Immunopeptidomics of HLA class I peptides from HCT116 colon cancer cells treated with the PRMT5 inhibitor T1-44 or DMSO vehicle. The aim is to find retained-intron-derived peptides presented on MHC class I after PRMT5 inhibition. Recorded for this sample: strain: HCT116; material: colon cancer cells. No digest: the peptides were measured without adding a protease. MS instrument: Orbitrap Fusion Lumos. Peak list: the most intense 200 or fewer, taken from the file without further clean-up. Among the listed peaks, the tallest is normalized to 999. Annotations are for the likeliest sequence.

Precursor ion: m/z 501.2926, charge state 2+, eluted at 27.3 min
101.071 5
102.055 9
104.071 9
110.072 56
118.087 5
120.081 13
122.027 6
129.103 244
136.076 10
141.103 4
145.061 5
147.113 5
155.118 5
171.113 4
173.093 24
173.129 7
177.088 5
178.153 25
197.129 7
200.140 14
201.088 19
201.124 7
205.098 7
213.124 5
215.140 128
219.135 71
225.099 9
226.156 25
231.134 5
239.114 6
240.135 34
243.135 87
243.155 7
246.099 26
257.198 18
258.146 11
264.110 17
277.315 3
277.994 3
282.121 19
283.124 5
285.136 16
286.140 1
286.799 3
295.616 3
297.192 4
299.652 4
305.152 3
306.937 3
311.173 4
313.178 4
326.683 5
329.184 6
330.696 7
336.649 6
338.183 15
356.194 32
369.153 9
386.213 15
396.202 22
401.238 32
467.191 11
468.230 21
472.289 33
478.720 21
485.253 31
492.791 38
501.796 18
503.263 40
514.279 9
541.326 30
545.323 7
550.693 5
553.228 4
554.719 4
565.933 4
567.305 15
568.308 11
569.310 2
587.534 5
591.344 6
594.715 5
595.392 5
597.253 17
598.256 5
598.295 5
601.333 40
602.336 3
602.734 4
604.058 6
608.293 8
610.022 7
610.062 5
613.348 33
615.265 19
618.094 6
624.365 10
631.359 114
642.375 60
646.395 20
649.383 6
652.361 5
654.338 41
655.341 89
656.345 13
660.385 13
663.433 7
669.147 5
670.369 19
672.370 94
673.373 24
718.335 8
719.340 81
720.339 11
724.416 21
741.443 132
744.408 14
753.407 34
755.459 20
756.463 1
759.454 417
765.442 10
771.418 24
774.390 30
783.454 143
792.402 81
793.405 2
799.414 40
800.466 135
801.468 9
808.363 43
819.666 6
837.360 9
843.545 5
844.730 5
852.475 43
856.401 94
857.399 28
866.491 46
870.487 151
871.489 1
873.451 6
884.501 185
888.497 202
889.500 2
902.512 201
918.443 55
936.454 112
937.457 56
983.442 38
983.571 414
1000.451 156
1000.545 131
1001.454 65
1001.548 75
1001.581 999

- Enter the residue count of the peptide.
  8 residues.

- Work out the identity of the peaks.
  118.087: y1 +V | 219.135: y2 +T | 356.194: y3 +H | 503.263: y4 +F | 631.359: y5 +K | 759.454: y6 +K | 888.497: y7 +E | 243.135: b2 +LE | 646.395: b5 +KKF | 783.454: b6 +H | 884.501: b7 +T | 201.124: y2-H2O | 338.183: y3-H2O | 485.253: y4-H2O | 613.348: y5-H2O | 741.443: y6-H2O | 870.487: y7-H2O | 765.442: b6-H2O | 866.491: b7-H2O | 215.140: a2 | 755.459: a6 | 1001.581: precursor | 514.279: KFHT internal | 541.326: KKFH internal | 102.055: imm E | 110.072: imm H | 120.081: imm F | 756.463: a6 isotope | 871.489: y7-H2O isotope | 889.500: y7 isotope

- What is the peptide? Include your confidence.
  {"LEKKFHTV": 0.99}

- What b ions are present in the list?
  b2, b5, b6 and b7.

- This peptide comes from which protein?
  Heterogeneous nuclear ribonucleoprotein A/B (HNRNPAB, Q99729), residues 212 to 219.

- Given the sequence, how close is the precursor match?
  +0.1 ppm, based on a calculated m/z of 501.2926.